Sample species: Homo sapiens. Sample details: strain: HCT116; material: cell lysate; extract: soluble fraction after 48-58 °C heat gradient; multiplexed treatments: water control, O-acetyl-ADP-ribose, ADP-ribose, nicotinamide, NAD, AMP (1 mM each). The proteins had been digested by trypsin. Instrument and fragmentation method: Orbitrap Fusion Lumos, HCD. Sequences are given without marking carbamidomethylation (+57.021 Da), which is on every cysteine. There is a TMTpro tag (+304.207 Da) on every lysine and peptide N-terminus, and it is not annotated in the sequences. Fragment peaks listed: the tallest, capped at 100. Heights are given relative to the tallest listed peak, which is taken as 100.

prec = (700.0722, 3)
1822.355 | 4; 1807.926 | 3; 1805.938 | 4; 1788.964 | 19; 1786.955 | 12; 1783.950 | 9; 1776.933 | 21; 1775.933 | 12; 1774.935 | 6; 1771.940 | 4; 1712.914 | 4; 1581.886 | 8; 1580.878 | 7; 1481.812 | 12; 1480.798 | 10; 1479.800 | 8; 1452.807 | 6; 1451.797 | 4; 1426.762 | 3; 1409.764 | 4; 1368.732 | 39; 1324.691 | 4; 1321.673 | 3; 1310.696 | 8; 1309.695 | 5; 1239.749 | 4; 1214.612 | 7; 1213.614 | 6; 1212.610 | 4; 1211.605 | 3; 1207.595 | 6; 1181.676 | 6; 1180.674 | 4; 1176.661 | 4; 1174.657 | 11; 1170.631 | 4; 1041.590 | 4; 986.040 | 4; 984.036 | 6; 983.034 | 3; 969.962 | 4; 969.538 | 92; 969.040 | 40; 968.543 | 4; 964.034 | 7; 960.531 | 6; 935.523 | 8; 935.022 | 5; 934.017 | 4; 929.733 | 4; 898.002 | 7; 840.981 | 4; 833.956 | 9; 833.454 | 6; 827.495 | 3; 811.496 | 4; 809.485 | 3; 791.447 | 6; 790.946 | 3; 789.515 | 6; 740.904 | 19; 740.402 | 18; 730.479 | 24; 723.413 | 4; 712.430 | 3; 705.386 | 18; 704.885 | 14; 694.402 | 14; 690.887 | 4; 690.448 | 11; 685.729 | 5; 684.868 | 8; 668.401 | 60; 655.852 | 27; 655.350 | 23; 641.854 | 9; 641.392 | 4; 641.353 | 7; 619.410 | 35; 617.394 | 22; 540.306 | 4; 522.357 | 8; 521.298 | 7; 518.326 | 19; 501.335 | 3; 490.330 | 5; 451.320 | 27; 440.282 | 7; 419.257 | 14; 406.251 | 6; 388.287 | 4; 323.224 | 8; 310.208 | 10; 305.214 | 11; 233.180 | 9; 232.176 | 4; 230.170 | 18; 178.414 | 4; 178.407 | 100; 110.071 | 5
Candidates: {"NVVLPTETEVAPAK with a sodium ion in place of a proton (+21.982 Da) (unlocalised)": "90%"}
From protein: Microtubule-associated protein 4 (MAP4, P27816)
Position in protein: 333-346
Fragment assignments: tag ion at 305.214 | y3++ at 310.208 | b1 at 419.257 | y1 at 451.320 | a2 at 490.330 | b2 at 518.326 | y7++ at 521.298 | y2 at 522.357 | b3 at 617.394 | y3 at 619.410 | y10++ at 684.868 | y4 at 690.448 | prec-NH3+++ at 694.402 | b4 at 730.479 | y5 at 789.515 | y12++ at 790.946 | y12++ isotope at 791.447 | y7 at 1041.590 | y8 at 1170.631 | b9 at 1309.695 | y10 at 1368.732 | a11 at 1451.797 | a11 isotope at 1452.807 | b11 at 1479.800 | b11 isotope at 1480.798 | y11 at 1481.812 | y12 at 1580.878 | y12 isotope at 1581.886